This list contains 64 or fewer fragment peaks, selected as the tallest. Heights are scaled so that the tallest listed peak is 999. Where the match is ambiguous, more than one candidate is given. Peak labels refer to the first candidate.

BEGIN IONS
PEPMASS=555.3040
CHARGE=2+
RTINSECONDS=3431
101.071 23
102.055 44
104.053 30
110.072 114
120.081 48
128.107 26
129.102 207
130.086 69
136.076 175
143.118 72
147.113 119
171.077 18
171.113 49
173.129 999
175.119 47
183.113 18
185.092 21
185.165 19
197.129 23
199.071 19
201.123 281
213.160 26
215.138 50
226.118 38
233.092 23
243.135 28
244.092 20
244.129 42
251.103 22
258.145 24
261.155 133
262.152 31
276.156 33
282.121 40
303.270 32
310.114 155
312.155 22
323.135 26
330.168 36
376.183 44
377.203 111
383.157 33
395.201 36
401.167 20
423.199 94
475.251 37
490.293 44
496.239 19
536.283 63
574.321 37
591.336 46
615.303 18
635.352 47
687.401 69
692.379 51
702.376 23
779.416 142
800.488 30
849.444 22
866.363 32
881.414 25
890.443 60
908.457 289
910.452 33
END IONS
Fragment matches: 147.113 (y1+) | 261.155 (y2+) | 376.183 (y3+) | 475.251 (y4+) | 574.321 (y5+) | 687.401 (y6+) | 800.488 (y7+) | 310.114 (b3+) | 423.199 (b4+) | 536.283 (b5+) | 635.352 (b6+) | 849.444 (b8+) | 129.102 (y1-H2O+) | 130.086 (y1-NH3+) | 244.129 (y2-NH3+) | 282.121 (a3+) | 395.201 (a4+) | 110.072 (immonium H)
Sequence: N(deam)GHIIVVDNK
Conf.: high
Elemental formula: C48H80N14O16
Calculated mass: 1108.5877 Da
Precursor mass error: +5.2 ppm
Matched intensity: 29%
Cleavages seen: 7 of 9
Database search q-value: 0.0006
Observed mass: 1108.593 Da

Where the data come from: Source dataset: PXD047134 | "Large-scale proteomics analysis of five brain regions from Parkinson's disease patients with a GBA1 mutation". organism=Homo sapiens. The proteins were cleaved with trypsin. Instrument: Q Exactive HF (fragmentation by HCD).